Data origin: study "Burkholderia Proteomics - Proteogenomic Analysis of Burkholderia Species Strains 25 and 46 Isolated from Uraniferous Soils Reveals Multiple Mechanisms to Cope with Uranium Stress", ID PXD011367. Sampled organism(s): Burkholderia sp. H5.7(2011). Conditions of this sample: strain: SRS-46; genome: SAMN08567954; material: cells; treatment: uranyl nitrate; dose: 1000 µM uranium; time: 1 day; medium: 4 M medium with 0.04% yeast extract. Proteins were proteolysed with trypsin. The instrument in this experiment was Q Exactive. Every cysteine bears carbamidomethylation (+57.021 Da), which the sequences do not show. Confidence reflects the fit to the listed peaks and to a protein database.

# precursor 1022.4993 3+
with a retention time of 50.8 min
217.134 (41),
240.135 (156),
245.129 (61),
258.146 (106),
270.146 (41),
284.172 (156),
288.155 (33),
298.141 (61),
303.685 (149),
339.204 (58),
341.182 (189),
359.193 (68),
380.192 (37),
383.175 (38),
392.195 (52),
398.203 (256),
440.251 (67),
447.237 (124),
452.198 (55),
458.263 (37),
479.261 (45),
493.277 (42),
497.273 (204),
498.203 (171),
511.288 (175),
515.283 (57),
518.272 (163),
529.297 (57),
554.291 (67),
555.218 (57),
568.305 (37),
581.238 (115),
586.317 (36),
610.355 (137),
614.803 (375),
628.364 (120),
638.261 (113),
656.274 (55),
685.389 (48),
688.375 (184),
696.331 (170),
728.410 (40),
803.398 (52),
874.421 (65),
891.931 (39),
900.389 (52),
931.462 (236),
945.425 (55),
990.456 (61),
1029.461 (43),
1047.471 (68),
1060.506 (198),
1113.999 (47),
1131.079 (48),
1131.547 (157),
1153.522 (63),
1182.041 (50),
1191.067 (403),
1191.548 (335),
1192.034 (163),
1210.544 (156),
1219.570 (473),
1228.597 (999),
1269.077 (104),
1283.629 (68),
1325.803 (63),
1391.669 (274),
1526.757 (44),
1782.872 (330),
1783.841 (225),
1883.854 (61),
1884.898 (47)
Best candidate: GISVTAVGPGPMDTPFFYPAEGADAVAYHK (prob. 99%)
Chemical formula: C141H205N33O42S
Explained intensity: 68%
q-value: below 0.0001
Observed mass: 3064.476 Da
Annotated peaks: 217.134 int PF-CO | 240.135 b3-H2O | 245.129 int PF | 258.146 b3 | 270.146 int SVT-H2O | 284.172 y2 | 288.155 int SVT | 298.141 int PAE | 339.204 b4-H2O | 359.193 int SVTA | 383.175 int PGPM | 392.195 int PFF | 440.251 b5-H2O | 447.237 y3 | 458.263 b5 | 498.203 int PGPMD | 511.288 b6-H2O | 518.272 y4 | 529.297 b6 | 610.355 b7-H2O | 614.803 y12(2+) | 628.364 b7 | 685.389 b8 | 688.375 y6 | 696.331 y13(2+) | 803.398 y7 | 891.931 y16(2+) | 931.462 y9 | 1060.506 y10 | 1113.999 y20(2+) | 1131.547 y11 | 1182.041 y22-H2O(2+) | 1191.067 y22(2+) | 1210.544 y23-H2O(2+) | 1219.570 y23(2+) | 1228.597 y12 | 1269.077 y24(2+) | 1283.629 b14 | 1391.669 y13 | 1782.872 y16